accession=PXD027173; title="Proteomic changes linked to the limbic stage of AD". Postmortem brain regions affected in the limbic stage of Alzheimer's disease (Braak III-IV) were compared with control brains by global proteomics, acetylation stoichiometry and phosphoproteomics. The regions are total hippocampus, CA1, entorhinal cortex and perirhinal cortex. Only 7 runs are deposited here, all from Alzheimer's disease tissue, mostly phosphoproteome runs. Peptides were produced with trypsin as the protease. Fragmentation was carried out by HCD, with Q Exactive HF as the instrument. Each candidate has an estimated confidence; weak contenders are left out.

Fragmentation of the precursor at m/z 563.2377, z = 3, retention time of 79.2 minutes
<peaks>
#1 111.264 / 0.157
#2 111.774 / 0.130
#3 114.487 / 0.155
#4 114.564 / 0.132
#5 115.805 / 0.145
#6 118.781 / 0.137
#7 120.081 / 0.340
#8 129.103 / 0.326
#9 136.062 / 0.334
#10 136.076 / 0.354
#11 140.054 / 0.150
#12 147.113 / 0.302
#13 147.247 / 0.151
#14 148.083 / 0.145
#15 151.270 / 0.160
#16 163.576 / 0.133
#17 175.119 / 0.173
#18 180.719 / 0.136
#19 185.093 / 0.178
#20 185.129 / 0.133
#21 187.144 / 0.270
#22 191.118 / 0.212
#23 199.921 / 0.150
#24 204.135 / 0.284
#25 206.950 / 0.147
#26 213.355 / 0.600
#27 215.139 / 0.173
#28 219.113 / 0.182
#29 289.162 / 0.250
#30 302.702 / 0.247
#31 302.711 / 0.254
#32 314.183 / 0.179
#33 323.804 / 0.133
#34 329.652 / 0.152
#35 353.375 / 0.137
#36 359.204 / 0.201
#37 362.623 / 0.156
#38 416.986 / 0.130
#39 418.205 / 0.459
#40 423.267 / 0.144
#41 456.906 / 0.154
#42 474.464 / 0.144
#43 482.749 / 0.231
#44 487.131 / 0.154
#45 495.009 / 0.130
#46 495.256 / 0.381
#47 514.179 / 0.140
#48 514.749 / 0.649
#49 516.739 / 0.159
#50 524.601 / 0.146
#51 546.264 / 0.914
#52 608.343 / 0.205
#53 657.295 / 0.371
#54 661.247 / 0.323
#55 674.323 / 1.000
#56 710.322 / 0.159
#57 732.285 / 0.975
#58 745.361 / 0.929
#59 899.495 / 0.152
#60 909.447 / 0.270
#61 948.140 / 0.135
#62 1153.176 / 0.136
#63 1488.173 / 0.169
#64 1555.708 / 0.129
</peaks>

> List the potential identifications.
AFS(+79.97)EDEALAQQENR
Probability: 99%

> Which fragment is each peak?
ion	m/z
y1	175.119
y2	289.162
y3	418.205
y4	546.264
y5	674.323
y6	745.361
b2	219.113
y5-NH3	657.295
b6-H3PO4	661.247
b7-H3PO4	732.285
a2	191.118
Imm-F	120.081

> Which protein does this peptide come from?
Rho GTPase-activating protein 39 (ARHGAP39, Q9C0H5), residues 602 to 615.

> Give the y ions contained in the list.
y1, y2, y3, y4, y5 and y6.

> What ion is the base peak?
Ion y5 is the peak at m/z 674.323: the last 5 residues (QQENR), charge 1+.

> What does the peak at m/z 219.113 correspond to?
At m/z 219.113: b2, corresponding to the first 2 residues (AF), charge 1+.